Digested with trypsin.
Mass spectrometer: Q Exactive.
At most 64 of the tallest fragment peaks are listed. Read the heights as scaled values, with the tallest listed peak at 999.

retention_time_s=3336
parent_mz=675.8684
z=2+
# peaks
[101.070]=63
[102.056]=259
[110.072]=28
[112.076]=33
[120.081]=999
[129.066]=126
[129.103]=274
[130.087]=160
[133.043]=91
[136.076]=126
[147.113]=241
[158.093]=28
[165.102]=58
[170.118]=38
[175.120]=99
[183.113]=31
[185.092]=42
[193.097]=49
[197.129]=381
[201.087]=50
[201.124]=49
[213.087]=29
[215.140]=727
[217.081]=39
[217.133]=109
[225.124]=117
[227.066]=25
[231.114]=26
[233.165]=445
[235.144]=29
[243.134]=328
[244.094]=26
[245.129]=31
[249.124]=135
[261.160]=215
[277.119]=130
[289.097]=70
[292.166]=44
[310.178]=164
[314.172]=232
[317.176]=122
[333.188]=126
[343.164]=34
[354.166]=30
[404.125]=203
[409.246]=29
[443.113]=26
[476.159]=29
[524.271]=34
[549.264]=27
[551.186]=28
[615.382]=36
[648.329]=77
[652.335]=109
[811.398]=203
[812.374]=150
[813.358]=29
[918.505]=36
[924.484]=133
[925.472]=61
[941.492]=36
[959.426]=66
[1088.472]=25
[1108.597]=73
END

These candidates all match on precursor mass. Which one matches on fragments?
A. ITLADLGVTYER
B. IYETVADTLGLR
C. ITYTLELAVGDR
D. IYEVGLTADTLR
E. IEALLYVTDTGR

Choice E (IEALLYVTDTGR).

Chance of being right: 99%
Peak annotations:
y1	175.120
y3	333.188
y5	549.264
y6	648.329
y7	811.398
y8	924.484
y10	1108.597
b2	243.134
b3	314.172
y1-NH3	158.093
b2-H2O	225.124
b4-H2O	409.246
a2	215.140
Imm-E	102.056
Imm-Y	136.076
Likely interfering peptide: IFEFC(cam)GADVYK [z=2] - y1 147.113, b2 261.160, y2 310.178, y4 524.271, y6 652.335, y8 959.426, y9 1088.472